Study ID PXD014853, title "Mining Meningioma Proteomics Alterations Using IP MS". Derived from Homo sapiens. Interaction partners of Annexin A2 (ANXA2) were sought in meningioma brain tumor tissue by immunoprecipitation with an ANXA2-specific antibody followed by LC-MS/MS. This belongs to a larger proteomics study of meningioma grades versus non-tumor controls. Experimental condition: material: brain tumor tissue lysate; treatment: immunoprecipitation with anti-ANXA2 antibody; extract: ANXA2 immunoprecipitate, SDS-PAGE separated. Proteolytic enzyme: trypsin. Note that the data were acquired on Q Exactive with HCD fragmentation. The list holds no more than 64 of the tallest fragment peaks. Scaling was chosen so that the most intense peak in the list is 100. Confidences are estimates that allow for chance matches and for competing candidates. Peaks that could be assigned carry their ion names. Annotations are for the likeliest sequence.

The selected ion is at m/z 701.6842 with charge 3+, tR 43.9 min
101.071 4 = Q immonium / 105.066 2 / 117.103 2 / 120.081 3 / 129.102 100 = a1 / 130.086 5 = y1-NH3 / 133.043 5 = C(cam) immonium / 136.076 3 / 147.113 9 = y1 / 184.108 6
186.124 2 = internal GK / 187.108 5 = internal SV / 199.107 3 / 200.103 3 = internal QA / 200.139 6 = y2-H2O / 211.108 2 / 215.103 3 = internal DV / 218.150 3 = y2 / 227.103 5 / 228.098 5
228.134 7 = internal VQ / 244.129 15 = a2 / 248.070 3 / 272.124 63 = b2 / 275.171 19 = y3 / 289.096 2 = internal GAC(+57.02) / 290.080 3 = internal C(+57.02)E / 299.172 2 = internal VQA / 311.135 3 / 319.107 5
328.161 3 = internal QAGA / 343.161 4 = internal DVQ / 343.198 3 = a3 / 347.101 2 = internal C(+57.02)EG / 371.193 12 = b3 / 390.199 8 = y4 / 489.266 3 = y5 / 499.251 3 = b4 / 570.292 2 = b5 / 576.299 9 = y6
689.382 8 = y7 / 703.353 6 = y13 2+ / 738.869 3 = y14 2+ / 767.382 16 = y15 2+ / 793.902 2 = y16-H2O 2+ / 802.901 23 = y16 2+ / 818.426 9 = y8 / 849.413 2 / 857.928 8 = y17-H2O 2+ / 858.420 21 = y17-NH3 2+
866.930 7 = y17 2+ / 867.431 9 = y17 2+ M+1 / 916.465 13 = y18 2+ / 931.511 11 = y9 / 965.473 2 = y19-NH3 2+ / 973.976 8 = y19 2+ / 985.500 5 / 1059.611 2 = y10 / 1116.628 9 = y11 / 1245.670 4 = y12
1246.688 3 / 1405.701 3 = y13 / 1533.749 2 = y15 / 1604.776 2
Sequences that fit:
* (+57.02)-VDVQAGAC(+57.02)EGKLELSVDGAK (leaning)
Neutral mass: 2102.031 Da